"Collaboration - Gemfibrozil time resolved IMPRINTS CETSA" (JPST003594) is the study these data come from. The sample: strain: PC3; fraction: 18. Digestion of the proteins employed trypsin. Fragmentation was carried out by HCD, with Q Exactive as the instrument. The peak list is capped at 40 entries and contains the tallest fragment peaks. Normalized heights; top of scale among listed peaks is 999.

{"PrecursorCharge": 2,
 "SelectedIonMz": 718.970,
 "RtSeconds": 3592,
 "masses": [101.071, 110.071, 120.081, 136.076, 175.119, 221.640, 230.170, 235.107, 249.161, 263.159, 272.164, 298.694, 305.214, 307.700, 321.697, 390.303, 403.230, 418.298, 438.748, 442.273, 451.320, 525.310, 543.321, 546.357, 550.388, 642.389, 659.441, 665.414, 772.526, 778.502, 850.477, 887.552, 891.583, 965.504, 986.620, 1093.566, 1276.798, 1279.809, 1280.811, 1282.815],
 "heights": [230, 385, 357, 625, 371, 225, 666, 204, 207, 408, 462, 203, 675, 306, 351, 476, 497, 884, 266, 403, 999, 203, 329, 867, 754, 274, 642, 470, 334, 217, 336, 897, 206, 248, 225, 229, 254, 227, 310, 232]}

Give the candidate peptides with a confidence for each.
(tmtpro)-LQLLDVK(tmtpro)
Match probability: 99%

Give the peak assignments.
101.071: immonium Q
305.214: whole tag
390.303: a1
418.298: b1
451.320: y1
546.357: b2
550.388: y2
659.441: b3
665.414: y3
772.526: b4
778.502: y4
887.552: b5
891.583: y5
986.620: b6

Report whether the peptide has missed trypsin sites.
No missed sites.

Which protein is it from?
Protein VAC14 homolog (VAC14, Q08AM6), residues 682 to 688.

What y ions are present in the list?
y1, y2, y3, y4 and y5.